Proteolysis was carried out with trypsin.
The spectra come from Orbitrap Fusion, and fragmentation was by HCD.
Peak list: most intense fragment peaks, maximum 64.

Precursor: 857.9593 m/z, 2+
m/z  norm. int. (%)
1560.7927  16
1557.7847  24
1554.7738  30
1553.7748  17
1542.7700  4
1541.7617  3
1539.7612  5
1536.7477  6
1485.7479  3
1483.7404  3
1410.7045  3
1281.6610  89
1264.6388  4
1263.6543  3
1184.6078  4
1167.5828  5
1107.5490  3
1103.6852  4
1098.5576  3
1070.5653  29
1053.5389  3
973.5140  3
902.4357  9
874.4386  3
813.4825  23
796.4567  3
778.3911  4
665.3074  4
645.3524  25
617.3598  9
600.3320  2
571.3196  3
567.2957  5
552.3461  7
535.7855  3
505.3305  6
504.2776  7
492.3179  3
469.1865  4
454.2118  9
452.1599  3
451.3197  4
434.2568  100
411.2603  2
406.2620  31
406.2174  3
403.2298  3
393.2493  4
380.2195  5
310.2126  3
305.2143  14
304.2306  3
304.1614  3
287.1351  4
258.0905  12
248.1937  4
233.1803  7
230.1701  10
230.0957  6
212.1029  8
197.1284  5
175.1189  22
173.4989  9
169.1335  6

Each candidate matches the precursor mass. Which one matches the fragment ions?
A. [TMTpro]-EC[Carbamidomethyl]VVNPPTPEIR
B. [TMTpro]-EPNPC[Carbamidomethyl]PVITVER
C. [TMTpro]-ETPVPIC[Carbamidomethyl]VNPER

Final answer: B, [TMTpro]-EPNPC[Carbamidomethyl]PVITVER. Matches among the b and y ions: 3 for A, 15 for B and 4 for C.

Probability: 99%
Peak labels:
| m/z | ion |
|---|---|
| 169.1335 | int(PV-CO) |
| 175.1189 | y1 |
| 197.1284 | int(PV) |
| 212.1029 | int(PN) |
| 230.0957 | int(PC[Carbamidomethyl]-CO) |
| 258.0905 | int(PC[Carbamidomethyl]) |
| 287.1351 | y2-NH3 |
| 304.1614 | y2 |
| 305.2143 | intact tag |
| 310.2126 | int(PVI) |
| 403.2298 | y3 |
| 406.2620 | a1 |
| 411.2603 | int(PVIT) |
| 434.2568 | b1 |
| 454.2118 | int(PC[Carbamidomethyl]PV) |
| 469.1865 | int(PNPC[Carbamidomethyl]) |
| 504.2776 | y4 |
| 535.7855 | y9 2+ |
| 567.2957 | int(PC[Carbamidomethyl]PVI) |
| 600.3320 | y5-NH3 |
| 617.3598 | y5 |
| 645.3524 | b3 |
| 665.3074 | int(PNPC[Carbamidomethyl]PV) |
| 796.4567 | y7-NH3 |
| 813.4825 | y7 |
| 874.4386 | a5 |
| 902.4357 | b5 |
| 973.5140 | y8 |
| 1053.5389 | y9-NH3 |
| 1070.5653 | y9 |
| 1098.5576 | b7 |
| 1167.5828 | y10-NH3 |
| 1184.6078 | y10 |
| 1263.6543 | y11-H2O |
| 1264.6388 | y11-NH3 |
| 1281.6610 | y11 |